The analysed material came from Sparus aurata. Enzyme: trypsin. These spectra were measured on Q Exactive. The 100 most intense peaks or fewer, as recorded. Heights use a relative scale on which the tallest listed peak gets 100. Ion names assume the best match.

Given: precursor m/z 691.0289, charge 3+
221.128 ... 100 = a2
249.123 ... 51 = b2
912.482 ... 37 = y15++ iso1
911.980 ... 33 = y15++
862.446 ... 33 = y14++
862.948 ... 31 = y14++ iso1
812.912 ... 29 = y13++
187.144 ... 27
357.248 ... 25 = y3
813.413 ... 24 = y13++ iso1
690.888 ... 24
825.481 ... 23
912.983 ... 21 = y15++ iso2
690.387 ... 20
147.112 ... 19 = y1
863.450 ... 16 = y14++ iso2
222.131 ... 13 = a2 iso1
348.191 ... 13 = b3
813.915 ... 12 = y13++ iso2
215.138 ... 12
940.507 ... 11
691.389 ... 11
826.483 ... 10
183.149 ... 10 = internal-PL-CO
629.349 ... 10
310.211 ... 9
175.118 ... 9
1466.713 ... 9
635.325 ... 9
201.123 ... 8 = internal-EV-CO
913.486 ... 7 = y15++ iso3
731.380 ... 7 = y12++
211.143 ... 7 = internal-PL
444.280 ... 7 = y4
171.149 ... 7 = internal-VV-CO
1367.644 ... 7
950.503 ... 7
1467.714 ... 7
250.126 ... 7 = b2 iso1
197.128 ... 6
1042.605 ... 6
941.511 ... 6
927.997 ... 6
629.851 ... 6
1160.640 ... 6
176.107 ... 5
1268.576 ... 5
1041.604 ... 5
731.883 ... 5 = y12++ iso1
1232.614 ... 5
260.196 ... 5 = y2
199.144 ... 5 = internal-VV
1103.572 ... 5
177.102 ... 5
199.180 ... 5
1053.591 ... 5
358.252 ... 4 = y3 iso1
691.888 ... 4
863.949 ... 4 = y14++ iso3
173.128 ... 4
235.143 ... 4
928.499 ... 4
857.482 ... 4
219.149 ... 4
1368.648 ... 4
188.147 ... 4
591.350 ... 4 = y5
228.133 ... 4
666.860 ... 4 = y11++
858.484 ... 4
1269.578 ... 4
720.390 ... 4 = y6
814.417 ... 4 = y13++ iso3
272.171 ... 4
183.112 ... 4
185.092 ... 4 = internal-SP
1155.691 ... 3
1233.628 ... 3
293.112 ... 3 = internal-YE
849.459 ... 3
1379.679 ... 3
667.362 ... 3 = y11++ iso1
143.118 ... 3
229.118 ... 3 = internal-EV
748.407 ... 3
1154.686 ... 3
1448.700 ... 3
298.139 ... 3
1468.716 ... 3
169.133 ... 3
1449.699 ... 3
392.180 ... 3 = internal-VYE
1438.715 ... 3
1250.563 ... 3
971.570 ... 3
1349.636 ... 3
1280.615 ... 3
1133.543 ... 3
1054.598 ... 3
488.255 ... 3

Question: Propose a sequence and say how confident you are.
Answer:
1) TFVVYEVLREDEFSPLK | firm

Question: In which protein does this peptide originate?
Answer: UDP-N-acetylhexosamine pyrophosphorylase (UAP1, A0A671W0J6), residues 396 to 412.